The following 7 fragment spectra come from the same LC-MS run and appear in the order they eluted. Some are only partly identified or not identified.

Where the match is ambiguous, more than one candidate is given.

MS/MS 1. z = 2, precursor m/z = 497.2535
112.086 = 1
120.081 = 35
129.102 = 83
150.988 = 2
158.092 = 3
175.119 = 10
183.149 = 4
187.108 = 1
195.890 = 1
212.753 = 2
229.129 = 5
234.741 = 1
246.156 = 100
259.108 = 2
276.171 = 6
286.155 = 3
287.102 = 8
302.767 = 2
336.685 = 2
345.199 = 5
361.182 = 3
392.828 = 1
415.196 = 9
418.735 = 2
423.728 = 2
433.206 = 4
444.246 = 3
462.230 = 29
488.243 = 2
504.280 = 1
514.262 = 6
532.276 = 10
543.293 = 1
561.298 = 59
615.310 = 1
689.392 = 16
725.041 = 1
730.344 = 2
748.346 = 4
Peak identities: 175.119 y1, 246.156 y2, 361.182 y3, 462.230 y4, 561.298 y5, 689.392 y6, 345.199 y6(2+), 418.735 y7(2+), 433.206 b3, 532.276 b4, 748.346 b6, 158.092 y1-17, 229.129 y2-17, 543.293 y5-18, 336.685 y6-17(2+), 287.102 b2-18, 415.196 b3-18, 514.262 b4-18, 615.310 b5-18, 730.344 b6-18, 504.280 a4, 488.243 precursor-18(2+), 276.171 FK internal, 444.246 KVTD internal, 112.086 immonium R-17, 120.081 immonium F
Candidate peptides: {"[Formyl]-EFKVTDAR": 0.85}
Modifications: formylation on the N-terminus | Monoisotopic mass: 992.4927 Da | Precursor neutral mass: 992.492 Da

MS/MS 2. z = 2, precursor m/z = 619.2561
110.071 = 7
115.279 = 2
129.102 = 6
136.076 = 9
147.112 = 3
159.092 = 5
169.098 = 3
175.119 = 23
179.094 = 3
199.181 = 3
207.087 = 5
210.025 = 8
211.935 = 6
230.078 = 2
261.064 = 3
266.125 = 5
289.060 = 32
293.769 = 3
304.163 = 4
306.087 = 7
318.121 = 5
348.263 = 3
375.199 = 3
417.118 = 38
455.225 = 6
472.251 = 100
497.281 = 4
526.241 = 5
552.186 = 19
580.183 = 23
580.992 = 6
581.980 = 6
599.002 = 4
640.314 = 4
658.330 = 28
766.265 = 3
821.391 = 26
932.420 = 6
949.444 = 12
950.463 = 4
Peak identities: 175.119 y1, 304.163 y2, 375.199 y3, 472.251 y4, 658.330 y5, 821.391 y6, 949.444 y7, 289.060 b2, 417.118 b3, 580.183 b4, 766.265 b5, 455.225 y4-17, 640.314 y5-18, 932.420 y7-17, 261.064 a2, 552.186 a4, 169.098 PA internal, 266.125 HQ internal, 110.071 immonium H, 136.076 immonium Y, 159.092 immonium W
Candidate peptides: {"C[Trioxidation]HQYWPAER": 0.85}
Modifications: trioxidation on C1 | Monoisotopic mass: 1236.4982 Da | Precursor neutral mass: 1236.498 Da

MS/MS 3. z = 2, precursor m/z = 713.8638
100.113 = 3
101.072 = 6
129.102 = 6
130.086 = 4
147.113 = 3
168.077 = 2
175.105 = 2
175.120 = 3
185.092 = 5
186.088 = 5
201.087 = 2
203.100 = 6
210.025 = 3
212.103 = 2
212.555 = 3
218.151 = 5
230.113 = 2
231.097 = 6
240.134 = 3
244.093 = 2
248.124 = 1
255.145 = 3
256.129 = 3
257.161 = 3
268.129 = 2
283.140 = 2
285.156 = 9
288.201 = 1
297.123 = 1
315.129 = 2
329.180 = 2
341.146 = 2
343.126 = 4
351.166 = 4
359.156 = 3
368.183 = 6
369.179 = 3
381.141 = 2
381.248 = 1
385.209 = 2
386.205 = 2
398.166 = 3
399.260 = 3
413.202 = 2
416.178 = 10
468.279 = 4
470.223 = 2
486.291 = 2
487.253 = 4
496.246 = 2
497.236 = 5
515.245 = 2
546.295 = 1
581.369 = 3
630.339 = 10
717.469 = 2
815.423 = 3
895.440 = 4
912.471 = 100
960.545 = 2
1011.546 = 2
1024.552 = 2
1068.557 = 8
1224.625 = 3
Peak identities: 175.120 y1, 288.201 y2, 630.339 y5, 815.423 y7, 912.471 y8, 1011.546 y9, 1068.557 y10, 231.097 b2, 359.156 b3, 416.178 b4, 515.245 b5, 895.440 y8-17, 341.146 b3-18, 398.166 b4-18, 497.236 b5-18, 203.100 a2, 487.253 a5, 186.088 QG internal, 283.140 PGQ internal, 285.156 QGV internal, 315.129 Q[Deamidated]QG internal, 101.072 immonium Q
Candidate peptides: {"TQ[Deamidated]QGVPGQPMNLR": 0.45, "TQQ[Deamidated]GVPGQPMNLR": 0.45}
Localization is not certain.
Precursor neutral mass: 1425.713 Da

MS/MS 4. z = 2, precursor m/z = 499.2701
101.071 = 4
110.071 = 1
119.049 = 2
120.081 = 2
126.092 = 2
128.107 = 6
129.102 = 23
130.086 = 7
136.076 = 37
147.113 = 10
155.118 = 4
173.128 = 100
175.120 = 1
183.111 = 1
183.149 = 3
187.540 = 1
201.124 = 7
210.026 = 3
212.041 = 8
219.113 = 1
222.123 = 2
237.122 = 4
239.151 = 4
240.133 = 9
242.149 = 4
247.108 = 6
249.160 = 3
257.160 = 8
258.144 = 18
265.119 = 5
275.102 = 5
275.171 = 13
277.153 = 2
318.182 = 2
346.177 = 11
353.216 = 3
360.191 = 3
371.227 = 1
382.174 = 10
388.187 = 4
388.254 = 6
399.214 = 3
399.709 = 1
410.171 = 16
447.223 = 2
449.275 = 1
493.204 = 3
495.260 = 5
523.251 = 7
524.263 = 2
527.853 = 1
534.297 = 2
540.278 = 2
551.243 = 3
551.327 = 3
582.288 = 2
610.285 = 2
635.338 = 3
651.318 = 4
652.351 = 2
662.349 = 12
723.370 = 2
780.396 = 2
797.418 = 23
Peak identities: 147.113 y1, 275.171 y2, 388.254 y3, 797.418 y6, 399.214 y6(2+), 201.124 b2, 447.223 b4, 610.285 b5, 723.370 b6, 129.102 y1-18, 130.086 y1-17, 257.160 y2-18, 258.144 y2-17, 371.227 y3-17, 534.297 y4-17, 780.396 y6-17, 183.111 b2-18, 346.177 b3-18, 173.128 a2, 582.288 a5, 219.113 YT[Dehydrated]-28 internal, 242.149 IQ internal, 247.108 YT[Dehydrated] internal, 249.160 LY-28 internal, 277.153 LY internal, 360.191 LYT[Dehydrated] internal, 410.171 YT[Dehydrated]Y internal, 523.251 LYT[Dehydrated]Y internal, 101.071 immonium Q, 136.076 immonium Y
Candidate peptides: {"SLYT[Dehydrated]YIQK": 0.70}
Precursor neutral mass: 996.526 Da

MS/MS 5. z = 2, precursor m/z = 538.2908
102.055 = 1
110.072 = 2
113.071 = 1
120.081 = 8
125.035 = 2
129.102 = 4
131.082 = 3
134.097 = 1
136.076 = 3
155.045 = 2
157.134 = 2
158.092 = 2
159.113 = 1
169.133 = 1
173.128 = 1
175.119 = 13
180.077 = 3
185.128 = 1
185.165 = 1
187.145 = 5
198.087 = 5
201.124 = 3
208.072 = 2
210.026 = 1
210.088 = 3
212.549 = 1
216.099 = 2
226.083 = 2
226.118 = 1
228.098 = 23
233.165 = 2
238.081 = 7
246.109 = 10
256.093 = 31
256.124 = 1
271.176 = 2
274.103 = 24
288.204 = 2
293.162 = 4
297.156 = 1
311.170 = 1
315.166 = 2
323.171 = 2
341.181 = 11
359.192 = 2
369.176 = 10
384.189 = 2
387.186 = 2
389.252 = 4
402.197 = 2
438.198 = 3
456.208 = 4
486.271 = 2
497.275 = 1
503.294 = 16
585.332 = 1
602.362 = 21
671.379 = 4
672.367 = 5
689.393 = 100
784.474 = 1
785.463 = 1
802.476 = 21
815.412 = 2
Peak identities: 175.119 y1, 288.204 y2, 389.252 y3, 503.294 y4, 602.362 y5, 689.393 y6, 802.476 y7, 274.103 b3, 387.186 b4, 158.092 y1-17, 271.176 y2-17, 486.271 y4-17, 585.332 y5-17, 671.379 y6-18, 672.367 y6-17, 784.474 y7-18, 155.045 b2-18, 256.093 b3-18, 369.176 b4-18, 456.208 b5-18, 246.109 a3, 359.192 a4, 173.128 IS-28 internal, 198.087 NT-18 internal, 201.124 IS internal, 216.099 NT internal, 297.156 VNT-18 internal, 315.166 VNT internal, 402.197 SVNT internal
Candidate peptides: {"[Formyl]-SGTISVNTLR": 0.90}
Modifications: formylation on the N-terminus | Monoisotopic mass: 1074.5669 Da | Precursor neutral mass: 1074.567 Da

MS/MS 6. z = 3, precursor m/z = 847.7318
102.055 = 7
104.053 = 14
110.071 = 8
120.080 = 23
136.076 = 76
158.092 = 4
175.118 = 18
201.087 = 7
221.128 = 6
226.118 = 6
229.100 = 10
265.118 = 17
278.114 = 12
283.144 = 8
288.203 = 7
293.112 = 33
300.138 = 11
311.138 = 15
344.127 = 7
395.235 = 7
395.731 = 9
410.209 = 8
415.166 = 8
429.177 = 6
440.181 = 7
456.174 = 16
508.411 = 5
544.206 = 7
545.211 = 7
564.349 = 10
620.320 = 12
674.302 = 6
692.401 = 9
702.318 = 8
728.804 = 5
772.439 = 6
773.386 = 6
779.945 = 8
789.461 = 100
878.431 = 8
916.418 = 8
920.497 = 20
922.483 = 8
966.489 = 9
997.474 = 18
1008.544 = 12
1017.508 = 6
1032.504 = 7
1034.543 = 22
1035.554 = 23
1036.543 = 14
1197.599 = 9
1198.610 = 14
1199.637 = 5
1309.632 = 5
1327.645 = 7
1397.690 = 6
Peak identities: 175.118 y1, 288.203 y2, 564.349 y4, 692.401 y5, 789.461 y6, 395.235 y6(2+), 920.497 y7, 1034.543 y8, 1197.599 y9, 1397.690 y11, 293.112 b2, 456.174 b3, 702.318 b5, 916.418 b7, 158.092 y1-17, 772.439 y6-17, 1017.508 y8-17, 1309.632 y10-17, 265.118 a2, 201.087 AE internal, 226.118 PQ internal, 229.100 PM internal, 278.114 YN internal, 283.144 YF-28 internal, 300.138 PMA internal, 311.138 YF internal, 344.127 DPM internal, 410.209 YFV internal, 415.166 DPMA internal, 429.177 PMAE internal, 440.181 Q[Deamidated]YF internal, 102.055 immonium E, 104.053 immonium M, 120.080 immonium F, 136.076 immonium Y, 1035.554 y8 iso1
Candidate peptides: {"YQ[Deamidated]YFVVDPMAEYNMPQYILR": 0.98}
Modifications: deamidation on Q2 | Monoisotopic mass: 2540.1756 Da | Precursor neutral mass: 2540.174 Da

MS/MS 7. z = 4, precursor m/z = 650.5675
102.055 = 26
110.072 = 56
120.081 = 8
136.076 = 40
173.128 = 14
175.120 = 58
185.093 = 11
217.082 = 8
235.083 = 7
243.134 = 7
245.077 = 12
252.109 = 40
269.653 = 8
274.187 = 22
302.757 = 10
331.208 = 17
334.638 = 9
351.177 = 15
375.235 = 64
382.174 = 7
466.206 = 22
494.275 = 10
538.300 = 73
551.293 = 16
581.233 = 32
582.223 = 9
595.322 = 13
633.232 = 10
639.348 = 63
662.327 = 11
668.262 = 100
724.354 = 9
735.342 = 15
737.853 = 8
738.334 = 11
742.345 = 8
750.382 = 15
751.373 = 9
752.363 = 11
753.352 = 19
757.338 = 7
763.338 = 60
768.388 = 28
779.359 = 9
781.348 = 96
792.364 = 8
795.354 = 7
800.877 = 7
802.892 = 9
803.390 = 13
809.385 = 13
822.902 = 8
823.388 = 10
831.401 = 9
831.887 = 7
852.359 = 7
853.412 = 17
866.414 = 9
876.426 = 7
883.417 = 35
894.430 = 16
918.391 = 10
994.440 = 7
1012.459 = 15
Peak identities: none made
Candidate peptides: no confident match
Precursor neutral mass: 2598.241 Da

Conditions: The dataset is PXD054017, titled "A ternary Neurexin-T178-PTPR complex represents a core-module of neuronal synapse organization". The study's record names Mus musculus and Rattus norvegicus. Protease: trypsin.